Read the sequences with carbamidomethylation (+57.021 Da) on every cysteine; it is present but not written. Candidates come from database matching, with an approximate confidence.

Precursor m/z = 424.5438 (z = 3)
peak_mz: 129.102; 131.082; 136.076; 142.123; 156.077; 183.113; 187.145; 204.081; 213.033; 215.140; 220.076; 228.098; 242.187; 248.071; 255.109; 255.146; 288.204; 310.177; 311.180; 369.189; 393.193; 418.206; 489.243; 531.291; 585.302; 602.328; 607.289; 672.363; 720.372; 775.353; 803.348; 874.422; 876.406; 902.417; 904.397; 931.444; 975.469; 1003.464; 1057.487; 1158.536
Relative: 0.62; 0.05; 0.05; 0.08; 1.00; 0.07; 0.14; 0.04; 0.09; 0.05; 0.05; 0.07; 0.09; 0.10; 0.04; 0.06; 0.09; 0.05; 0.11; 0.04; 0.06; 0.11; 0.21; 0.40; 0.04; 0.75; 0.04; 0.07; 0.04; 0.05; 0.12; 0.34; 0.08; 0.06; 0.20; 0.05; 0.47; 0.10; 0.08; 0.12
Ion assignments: 156.077 y1 +H; 255.146 y2 +V; 369.189 y4 +GG; 1057.487 y10; 1158.536 y11 +T; 215.140 b2 +IT; 187.145 a2
Matches:
  ITSDRGLCGGVH - 85%
  something else - 15%
Calculated monoisotopic mass: 1270.6088 Da
Precursor error: +0.6 ppm
Cleavages seen: 5 of 11
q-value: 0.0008
Taxon: Caenorhabditis elegans
Specificity: one end was not made by the enzyme

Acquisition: The biological source of the sample is Caenorhabditis elegans. Sample details: strain: syp-4::ha(ie29); gfp::cosa-1(meIs8); genotype: HA-tagged SYP-4, GFP-tagged COSA-1; material: meiotic nuclei from germline; time: young adult (48 hours after L1); medium: peptone-enriched nematode growth medium with E. coli OP50; treatment: bait: anti-HA antibody (SYP-4::HA); extract: anti-HA immunoprecipitation, in-gel digestion. The peptides come from proteins digested with chymotrypsin.